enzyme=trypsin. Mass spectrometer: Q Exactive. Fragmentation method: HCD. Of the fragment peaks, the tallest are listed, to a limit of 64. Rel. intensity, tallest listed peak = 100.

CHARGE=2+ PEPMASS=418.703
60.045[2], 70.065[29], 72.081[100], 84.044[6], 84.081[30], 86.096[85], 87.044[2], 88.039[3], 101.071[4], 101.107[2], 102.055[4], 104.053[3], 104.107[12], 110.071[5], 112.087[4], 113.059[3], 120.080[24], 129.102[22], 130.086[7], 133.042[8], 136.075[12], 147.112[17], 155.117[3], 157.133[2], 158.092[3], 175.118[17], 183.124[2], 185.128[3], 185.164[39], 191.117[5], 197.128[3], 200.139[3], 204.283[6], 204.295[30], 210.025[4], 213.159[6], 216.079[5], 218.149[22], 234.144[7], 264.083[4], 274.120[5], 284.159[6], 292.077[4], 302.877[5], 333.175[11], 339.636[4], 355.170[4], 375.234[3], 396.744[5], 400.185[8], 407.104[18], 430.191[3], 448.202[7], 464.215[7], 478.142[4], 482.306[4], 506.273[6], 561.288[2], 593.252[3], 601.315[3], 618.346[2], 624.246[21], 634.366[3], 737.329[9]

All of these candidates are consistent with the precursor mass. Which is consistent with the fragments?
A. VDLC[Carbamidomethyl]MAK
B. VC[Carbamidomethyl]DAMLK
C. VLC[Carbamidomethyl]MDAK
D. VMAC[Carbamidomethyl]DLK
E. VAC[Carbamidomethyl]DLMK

C, sequence VLC[Carbamidomethyl]MDAK. Matched b and y fragment ions: 3 for A, 2 for B, 7 for C, 2 for D and 3 for E.

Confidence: 99%
Fragment assignments: V immonium 72.081, K-17 immonium 84.081, L/I immonium 86.096, D immonium 88.039, K immonium 101.107, M immonium 104.053, y1-18 129.102, y1-17 130.086, C(cam) immonium 133.042, y1 147.112, a2 185.164, y2-18 200.139, b2 213.159, y2 218.149, internal C[Carbamidomethyl]M-28 264.083, internal LC[Carbamidomethyl] 274.120, internal C[Carbamidomethyl]M 292.077, y3 333.175, internal C[Carbamidomethyl]MD 407.104, y4 464.215, internal C[Carbamidomethyl]MDA 478.142, y5 624.246, y6 737.329